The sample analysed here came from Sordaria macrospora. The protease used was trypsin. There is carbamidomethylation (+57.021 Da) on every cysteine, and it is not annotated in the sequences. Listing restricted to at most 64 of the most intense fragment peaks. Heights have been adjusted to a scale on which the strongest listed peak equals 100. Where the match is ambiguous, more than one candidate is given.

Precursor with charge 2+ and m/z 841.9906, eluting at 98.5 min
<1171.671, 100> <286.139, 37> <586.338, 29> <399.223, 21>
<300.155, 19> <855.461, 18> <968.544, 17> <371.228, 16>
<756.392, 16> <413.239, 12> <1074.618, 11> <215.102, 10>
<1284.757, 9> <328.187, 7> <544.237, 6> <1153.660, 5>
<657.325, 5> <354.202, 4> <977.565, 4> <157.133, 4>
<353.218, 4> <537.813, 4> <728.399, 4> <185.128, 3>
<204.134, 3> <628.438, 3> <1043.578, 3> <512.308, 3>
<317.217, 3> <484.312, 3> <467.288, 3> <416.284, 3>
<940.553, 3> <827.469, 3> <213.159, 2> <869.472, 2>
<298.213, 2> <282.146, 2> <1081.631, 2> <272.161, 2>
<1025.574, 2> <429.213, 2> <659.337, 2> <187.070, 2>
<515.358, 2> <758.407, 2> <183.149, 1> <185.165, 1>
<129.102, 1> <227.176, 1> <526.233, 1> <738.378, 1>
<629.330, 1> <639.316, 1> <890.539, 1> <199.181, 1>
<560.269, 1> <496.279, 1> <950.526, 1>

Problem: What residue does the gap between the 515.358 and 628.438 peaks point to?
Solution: Gap: 113.080 | Match: leucine or isoleucine (L/I) | Residue mass: 113.084

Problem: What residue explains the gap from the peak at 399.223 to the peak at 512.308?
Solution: Observed 113.085, residue mass 113.084, matched to leucine or isoleucine (L/I).

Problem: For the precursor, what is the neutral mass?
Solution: Using (m/z − 1.00728) × 2, the mass is 1681.967 Da.

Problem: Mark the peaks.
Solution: y2 +GK 204.134; y3 +L 317.217; y4 +V 416.284; y5 +V 515.358; y6 +L 628.438; y8 +FD 890.539; y9 +S 977.565; y10 +P 1074.618; y10++ 537.813; y11 +P 1171.671; y11++ 586.338; y12 +L 1284.757; b2 +VD 215.102; b3 +A 286.139; b4 +I 399.223; b5 +L 512.308; y1-H2O 129.102; y11-H2O 1153.660; a4 371.228; a5 484.312; int(AI-CO) 157.133; int(AI) 185.128; int(LV-CO) 185.165; int(DA) 187.070; int(IL-CO) 199.181; int(LV) 213.159; int(IL) 227.176; int(PPS) 282.146; int(AIL) 298.213; int(DAI) 300.155; int(DLV) 328.187; int(DAIL) 413.239; int(PPSF) 429.213; int(PPSFD) 544.237; int(PSFDL) 560.269; int(PPSFDL) 657.325; int(PSFDLV) 659.337

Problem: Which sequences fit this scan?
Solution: VDAILPPSFDLVVLGK (confidence 99%)

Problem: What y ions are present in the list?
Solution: y2, y3, y4, y5, y6, y8, y9, y10, y11 and y12.

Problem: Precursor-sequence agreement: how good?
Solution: Theoretical m/z 841.9900; mass error +0.7 ppm.

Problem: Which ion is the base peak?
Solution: m/z 1171.671 is due to y11, that is, the last 11 residues (PPSFDLVVLGK), charge 1+.